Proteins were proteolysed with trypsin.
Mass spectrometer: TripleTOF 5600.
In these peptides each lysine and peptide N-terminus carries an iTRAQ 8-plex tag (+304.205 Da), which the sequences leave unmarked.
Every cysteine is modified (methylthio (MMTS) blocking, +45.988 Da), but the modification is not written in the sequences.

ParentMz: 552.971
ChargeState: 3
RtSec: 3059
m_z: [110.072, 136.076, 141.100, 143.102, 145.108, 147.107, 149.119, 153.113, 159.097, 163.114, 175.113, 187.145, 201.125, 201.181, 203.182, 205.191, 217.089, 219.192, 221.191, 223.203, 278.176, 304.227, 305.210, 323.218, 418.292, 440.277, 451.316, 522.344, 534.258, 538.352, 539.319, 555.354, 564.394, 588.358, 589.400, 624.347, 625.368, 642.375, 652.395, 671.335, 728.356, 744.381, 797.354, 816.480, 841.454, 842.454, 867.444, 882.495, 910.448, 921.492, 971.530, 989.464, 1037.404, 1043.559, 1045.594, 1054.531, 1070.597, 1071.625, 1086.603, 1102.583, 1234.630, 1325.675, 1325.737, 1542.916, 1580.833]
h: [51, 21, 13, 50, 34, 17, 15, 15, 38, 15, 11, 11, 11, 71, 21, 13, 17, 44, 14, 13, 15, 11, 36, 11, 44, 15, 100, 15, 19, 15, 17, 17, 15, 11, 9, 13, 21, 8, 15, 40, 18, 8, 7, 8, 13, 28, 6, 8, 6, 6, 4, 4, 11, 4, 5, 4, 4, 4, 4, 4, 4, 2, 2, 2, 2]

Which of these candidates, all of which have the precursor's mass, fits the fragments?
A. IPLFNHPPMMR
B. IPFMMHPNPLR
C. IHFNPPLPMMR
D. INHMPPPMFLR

C, that is, IHFNPPLPMMR. The counts of b and y ions that match are 2 for A, 1 for B, 7 for C and 1 for D.

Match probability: 90%
Ion assignments: 534.258 is y(4) | 744.381 is y(6) +PL | 841.454 is y(7) +P | 418.292 is b(1) +I | 555.354 is b(2) +H | 278.176 is b(2) 2+ | 816.480 is b(4) +FN | 110.072 is imm H | 305.210 is cleaved tag